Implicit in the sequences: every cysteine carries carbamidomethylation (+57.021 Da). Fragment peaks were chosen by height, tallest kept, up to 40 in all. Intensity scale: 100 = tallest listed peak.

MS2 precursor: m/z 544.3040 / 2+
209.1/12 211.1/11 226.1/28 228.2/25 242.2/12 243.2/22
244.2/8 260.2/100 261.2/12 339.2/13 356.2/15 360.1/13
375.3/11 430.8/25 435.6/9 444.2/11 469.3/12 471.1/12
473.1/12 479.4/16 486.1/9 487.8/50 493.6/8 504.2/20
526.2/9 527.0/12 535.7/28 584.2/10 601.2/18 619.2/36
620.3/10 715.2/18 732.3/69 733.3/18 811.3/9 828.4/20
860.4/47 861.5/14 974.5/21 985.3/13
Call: INKLDEDLK
Conf.: low, 50%
Competing matches: LNKLDEDLK (low, 50%)
These differ only by I and L, which have the same mass.
Labelled peaks (top candidate): y2 260.2 | y6 732.3 | y8^2 487.8 | y7 860.4 | y5 619.2 | b2 228.2 | y7^2 430.8 | y8 974.5 | b7 828.4 | y4 504.2 | y6 M+1 733.3 | b3 356.2 | y7 M+1 861.5 | b3-NH3 339.2 | y2-H2O 242.2 | b4 469.3 | b2-NH3 211.1 | b5 584.2 | y5 M+1 620.3 | b7-NH3 811.3

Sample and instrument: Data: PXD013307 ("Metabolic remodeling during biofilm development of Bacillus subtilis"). Source species: Bacillus subtilis subsp. subtilis NCIB 3610 = ATCC 6051 = DSM 10. Conditions of this sample: strain: NCIB 3610; material: pellicle biofilm cells; time: 28 h. Proteolysis was carried out with trypsin. Ion dissociation was performed by HCD. Fragment tolerance: 0.5 m/z.